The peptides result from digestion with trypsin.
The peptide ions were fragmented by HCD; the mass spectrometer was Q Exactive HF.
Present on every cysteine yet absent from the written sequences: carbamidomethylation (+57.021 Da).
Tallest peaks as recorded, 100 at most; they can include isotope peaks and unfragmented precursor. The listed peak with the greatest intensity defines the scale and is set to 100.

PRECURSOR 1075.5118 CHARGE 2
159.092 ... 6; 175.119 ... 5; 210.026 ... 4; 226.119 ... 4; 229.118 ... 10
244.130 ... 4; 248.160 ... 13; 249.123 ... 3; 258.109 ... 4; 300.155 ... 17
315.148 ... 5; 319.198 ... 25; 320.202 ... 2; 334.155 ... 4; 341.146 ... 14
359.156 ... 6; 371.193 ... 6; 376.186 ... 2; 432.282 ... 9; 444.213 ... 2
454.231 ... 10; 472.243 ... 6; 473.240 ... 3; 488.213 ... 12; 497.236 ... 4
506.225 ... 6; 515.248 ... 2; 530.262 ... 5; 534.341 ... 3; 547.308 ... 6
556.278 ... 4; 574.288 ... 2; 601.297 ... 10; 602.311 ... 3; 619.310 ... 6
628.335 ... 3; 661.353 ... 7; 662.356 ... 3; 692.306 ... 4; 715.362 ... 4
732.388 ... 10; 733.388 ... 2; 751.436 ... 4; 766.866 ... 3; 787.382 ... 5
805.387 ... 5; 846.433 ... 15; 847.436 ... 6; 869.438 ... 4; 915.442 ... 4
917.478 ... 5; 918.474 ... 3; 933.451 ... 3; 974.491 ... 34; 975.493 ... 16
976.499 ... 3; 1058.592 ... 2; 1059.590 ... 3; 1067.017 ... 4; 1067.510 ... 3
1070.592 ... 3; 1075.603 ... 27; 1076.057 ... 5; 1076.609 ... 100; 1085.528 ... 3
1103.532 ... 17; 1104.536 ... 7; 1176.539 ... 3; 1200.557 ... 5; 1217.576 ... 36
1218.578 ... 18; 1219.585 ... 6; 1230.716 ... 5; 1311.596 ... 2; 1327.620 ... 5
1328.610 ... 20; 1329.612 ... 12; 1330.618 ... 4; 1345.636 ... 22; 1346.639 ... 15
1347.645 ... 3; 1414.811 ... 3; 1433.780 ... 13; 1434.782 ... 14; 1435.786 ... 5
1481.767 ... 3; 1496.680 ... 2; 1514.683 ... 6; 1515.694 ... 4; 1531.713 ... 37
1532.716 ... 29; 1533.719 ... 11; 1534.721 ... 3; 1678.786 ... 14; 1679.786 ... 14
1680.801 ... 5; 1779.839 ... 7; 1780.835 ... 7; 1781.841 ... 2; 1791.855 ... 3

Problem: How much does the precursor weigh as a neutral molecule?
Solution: (m/z − 1.00728) × 2 = 2149.009 Da.

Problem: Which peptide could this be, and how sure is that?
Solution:
1. IDAATFWQNEGANANDIATK	near certain, 99%

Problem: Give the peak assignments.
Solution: y2 = 248.160; y3 = 319.198; y4 = 432.282; y5 = 547.308; y6 = 661.353; y7 = 732.388; y8 = 846.433; y9 = 917.478; y10 = 974.491; y11 = 1103.532; y12 = 1217.576; y13 = 1345.636; y14 = 1531.713; y15 = 1678.786; y16 = 1779.839; b2 = 229.118; b3 = 300.155; b4 = 371.193; b5 = 472.243; b6 = 619.310; b7 = 805.387; b8 = 933.451; b10 = 1176.539; y7-NH3 = 715.362; y11-H2O = 1085.528; y12-NH3 = 1200.557; y13-H2O = 1327.620; y13-NH3 = 1328.610; y14-NH3 = 1514.683; b5-H2O = 454.231; b6-H2O = 601.297; b7-H2O = 787.382; b8-H2O = 915.442; internal-AAT-H2O = 226.119; internal-AAT = 244.130; internal-TF = 249.123; internal-DAA = 258.109; internal-WQ = 315.148; internal-FW = 334.155; internal-DAAT = 359.156; immonium W = 159.092; y3 isotope = 320.202; y6 isotope = 662.356; y7 isotope = 733.388; y8 isotope = 847.436; y9 isotope = 918.474; y10 isotope = 975.493; y10 2nd isotope = 976.499; y11 isotope = 1104.536; y12 isotope = 1218.578; y12 2nd isotope = 1219.585; y13-NH3 isotope = 1329.612; y13-NH3 2nd isotope = 1330.618; y13 isotope = 1346.639; y13 2nd isotope = 1347.645; y14-NH3 isotope = 1515.694; y14 isotope = 1532.716; y14 2nd isotope = 1533.719; y14 3rd isotope = 1534.721; y15 isotope = 1679.786; y15 2nd isotope = 1680.801; y16 isotope = 1780.835; y16 2nd isotope = 1781.841

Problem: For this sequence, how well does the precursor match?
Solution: Theoretical m/z = 1075.5111, thus error = +0.7 ppm.

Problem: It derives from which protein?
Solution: Slr0144 protein (slr0144, P74443), residues 235 to 254.